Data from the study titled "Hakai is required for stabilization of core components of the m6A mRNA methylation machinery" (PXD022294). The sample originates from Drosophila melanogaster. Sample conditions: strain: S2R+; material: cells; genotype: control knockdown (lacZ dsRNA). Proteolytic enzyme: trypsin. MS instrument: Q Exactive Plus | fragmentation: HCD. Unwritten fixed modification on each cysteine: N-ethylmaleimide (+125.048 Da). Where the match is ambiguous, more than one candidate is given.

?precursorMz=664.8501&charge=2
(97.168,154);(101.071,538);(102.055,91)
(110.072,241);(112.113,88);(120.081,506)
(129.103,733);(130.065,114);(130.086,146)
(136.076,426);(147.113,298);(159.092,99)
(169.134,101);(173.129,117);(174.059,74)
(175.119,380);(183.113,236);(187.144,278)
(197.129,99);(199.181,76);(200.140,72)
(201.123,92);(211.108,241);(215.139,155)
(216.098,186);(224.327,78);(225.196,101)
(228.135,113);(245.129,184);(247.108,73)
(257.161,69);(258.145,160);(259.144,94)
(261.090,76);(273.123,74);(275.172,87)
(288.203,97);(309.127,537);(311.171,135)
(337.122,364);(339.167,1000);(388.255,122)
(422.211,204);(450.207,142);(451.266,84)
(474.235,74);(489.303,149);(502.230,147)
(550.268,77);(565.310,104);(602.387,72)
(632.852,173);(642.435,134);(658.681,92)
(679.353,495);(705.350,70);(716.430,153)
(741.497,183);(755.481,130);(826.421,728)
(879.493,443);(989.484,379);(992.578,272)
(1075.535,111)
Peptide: [+42.0106]-MYLYNLTLQK (99%)
PTMs: acetylation on the N-terminus; Calculated monoisotopic mass: 1327.6846 Da; Intensity explained: 37%; Bond coverage: 9 of 9; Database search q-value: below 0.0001; Order not shown by the fragments: none
Marked peaks: 147.11 y1 +K, 275.17 y2 +Q, 388.26 y3 +L, 489.30 y4 +T, 602.39 y5 +L, 716.43 y6 +N, 879.49 y7 +Y, 992.58 y8 +L, 174.06 b1 +[+42.0106]-M, 337.12 b2 +Y, 450.21 b3 +L, 129.10 y1-H2O, 130.09 y1-NH3, 257.16 y2-H2O, 258.15 y2-NH3, 309.13 a2, 422.21 a3, 101.07 Q immonium, 136.08 Y immonium